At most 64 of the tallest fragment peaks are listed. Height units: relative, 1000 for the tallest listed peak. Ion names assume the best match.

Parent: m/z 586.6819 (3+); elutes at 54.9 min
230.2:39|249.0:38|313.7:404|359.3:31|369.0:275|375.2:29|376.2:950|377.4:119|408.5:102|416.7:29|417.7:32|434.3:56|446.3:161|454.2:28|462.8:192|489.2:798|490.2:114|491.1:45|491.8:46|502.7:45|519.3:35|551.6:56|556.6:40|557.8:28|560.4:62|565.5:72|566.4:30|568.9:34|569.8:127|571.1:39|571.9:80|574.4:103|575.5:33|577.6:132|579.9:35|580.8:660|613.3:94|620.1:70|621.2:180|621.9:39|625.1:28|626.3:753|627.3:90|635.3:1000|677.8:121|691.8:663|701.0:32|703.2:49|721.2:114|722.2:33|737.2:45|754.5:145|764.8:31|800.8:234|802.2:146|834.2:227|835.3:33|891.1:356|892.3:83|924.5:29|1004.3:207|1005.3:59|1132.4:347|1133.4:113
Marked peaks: y3(2+) (313.7), y1 (376.2), b5-H2O(2+) (408.5), y5(2+) (434.3), b6(2+) (446.3), y6(2+) (462.8), y2 (489.2), y2 iso1 (490.2), b7(2+) (502.7), y7(2+) (519.3), y8(2+) (569.8), p-H2O(3+) (580.8), b3 (620.1), y3 (626.3), y3 iso1 (627.3), b9(2+) (635.3), b10(2+) or y10(2+) (691.8), b4-H2O (703.2), b4 (721.2), b4 iso1 (722.2), y4 (754.5), b5 (834.2), b5 iso1 (835.3), b6 (891.1), b6 iso1 (892.3), y6 (924.5), b7 (1004.3), b7 iso1 (1005.3), b8 (1132.4), b8 iso1 (1133.4)
Rank 1: (tmt)-FNETIGLQHIK(tmt) [almost certain, 99%]
Modifications: a TMT 6/10/11-plex tag on the N-terminus and a TMT 6/10/11-plex tag on K11
Molecular formula: C75[13C]8H134N18[15N]2O21
Precursor mass error: -0.2 ppm
Explained intensity: 77%
From protein: CDP-diacylglycerol--glycerol-3-phosphate 3-phosphatidyltransferase, mitochondrial (Pgs1, Q8BHF7)
Protein's organism: Mus musculus
Neutral mass: 1757.024 Da
Residues whose order the peaks leave open: F1-E3

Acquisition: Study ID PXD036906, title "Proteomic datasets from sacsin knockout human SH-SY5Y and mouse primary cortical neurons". Sample organism: Mus musculus. Protease: trypsin. The spectra were recorded with CID fragmentation. Low-resolution MS/MS; allow 0.5 m/z on fragment masses.